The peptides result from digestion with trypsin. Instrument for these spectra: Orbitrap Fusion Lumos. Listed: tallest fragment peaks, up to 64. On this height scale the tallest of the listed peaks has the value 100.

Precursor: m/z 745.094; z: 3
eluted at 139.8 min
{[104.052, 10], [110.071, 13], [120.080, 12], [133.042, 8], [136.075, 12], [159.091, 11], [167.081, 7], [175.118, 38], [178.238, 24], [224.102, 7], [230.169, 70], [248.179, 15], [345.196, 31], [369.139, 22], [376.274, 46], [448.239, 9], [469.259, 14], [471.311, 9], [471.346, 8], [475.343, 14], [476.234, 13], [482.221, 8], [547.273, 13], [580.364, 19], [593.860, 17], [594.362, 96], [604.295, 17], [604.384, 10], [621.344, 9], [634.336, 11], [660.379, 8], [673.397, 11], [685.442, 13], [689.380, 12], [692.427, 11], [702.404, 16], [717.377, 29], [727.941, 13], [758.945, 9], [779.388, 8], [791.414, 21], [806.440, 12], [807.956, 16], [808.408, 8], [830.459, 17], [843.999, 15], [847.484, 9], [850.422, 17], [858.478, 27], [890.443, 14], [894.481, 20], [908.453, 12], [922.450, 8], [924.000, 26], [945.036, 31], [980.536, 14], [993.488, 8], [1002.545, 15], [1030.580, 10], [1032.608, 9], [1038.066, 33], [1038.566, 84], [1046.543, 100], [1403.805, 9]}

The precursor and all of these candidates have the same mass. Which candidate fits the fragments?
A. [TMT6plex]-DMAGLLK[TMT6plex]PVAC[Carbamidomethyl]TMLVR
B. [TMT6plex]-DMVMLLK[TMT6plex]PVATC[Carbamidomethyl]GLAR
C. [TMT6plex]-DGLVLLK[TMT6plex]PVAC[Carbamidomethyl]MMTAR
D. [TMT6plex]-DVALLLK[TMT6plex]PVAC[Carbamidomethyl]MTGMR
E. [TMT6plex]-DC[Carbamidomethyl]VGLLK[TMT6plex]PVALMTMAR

Option A. Compare the matched b and y ions: 22 for A, 4 for B, 3 for C, 3 for D and 4 for E.

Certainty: very high, 99%
Assigned peaks: y9 at 1046.543, b7++ at 594.362, intact tag at 230.169, y1 at 175.118, y15++ at 945.036, b1 at 345.196, b5 at 717.377, b12++ at 858.478, b13++ at 924.000, y7 at 850.422, b6 at 830.459, b4 at 604.295, y10++ at 702.404, b11++ at 807.956, y13++ at 843.999, b14++ at 980.536, b3 at 547.273, b2 at 476.234, b10++ at 727.941, a5 at 689.380, b9++ at 692.427, immonium M at 104.052, y11++ at 758.945, a2 at 448.239, y10 at 1403.805, int(LK[TMT6plex]) at 471.346, y6 at 779.388, immonium C(cam) at 133.042